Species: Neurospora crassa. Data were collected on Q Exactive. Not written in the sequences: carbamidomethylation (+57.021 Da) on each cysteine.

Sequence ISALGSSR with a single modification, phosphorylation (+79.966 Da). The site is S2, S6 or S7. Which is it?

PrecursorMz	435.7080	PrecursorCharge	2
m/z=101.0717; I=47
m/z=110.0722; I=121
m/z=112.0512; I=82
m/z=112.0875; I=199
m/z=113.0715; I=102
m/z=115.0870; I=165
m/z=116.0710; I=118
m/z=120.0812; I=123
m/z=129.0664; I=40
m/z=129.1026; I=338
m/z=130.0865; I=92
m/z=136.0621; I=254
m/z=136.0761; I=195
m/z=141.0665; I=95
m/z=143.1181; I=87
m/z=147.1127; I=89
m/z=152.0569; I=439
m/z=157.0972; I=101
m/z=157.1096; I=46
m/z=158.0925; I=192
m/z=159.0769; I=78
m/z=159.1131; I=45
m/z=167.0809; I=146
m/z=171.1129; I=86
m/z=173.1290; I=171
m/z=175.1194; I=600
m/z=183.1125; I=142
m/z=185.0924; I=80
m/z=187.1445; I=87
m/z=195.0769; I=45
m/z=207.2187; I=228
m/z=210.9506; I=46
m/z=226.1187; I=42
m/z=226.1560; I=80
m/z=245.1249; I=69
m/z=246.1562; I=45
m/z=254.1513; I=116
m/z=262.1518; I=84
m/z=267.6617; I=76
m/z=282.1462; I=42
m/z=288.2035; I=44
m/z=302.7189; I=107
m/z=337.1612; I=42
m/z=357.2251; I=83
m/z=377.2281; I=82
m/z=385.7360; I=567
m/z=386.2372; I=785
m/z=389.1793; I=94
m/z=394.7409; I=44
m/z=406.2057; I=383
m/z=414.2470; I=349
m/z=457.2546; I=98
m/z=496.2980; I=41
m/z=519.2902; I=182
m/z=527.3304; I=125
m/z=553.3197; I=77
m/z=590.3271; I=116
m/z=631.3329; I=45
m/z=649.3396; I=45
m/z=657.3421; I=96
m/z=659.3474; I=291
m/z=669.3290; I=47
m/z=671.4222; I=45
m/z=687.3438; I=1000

The answer is S2, corresponding to IS(ph)ALGSSR. Ion evidence (y4 at 406.2057, y5 at 519.2902 and y6 at 590.3271) fits S2, not S6. S2 accounts for y4 at 406.2057, y5 at 519.2902 and y6 at 590.3271, which S7 cannot do.

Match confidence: almost certain, 99%
Identified fragments:
y1 175.12
y2 262.15
y4 406.21
y5 519.29
y6 590.33
y1-H2O 157.11
y1-NH3 158.09
y2-NH3 245.12
y4-NH3 389.18
y7-H3PO4 659.35
b2-H3PO4 183.11
b3-H3PO4 254.15
Imm-R-NH3 112.09